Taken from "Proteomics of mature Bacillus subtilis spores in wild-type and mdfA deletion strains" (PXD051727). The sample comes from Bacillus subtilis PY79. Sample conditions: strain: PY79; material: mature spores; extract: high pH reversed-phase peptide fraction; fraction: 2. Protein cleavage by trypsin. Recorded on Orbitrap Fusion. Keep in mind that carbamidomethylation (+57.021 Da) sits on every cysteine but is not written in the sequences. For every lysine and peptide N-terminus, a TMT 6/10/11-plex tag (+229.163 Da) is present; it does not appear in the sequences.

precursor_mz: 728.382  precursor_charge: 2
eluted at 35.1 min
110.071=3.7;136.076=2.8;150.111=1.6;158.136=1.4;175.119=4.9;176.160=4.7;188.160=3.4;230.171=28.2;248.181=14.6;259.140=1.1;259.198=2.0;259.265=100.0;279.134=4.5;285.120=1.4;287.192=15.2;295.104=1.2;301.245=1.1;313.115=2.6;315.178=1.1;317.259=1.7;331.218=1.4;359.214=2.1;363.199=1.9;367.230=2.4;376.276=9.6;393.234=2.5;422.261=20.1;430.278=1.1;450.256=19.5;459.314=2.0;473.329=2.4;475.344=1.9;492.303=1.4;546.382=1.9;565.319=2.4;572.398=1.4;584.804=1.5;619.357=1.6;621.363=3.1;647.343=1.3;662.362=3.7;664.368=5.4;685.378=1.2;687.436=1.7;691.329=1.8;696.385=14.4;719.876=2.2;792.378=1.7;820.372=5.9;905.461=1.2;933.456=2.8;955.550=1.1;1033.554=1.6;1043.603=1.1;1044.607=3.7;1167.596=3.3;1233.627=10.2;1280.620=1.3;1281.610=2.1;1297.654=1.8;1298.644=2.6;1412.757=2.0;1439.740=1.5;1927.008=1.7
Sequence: ECTAELM[Oxidation]K
Conf.: 0.90
Elemental formula: C55[13C]8H108N12[15N]2O20S2 | Intensity explained: 22% | Cleavages seen: 5 of 7 | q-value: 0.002 | From protein: DNA repair protein RadA (radA, P37572) | Observed mass: 1454.749 Da
Assigned peaks:
| m/z | ion |
|---|---|
| 230.17 | intact tag |
| 696.39 | prec-CH4SO(2+) |
| 376.28 | y1 |
| 820.37 | b5 |
| 933.46 | b6 |
| 719.88 | prec-NH3(2+) |
| 359.21 | b1 |
| 459.31 | y2-CH4SO |
| 691.33 | b4 |
| 792.38 | a5 |
| 1033.55 | y7-CH4SO |
| 331.22 | a1 |
| 572.40 | y3-CH4SO |
| 905.46 | a6 |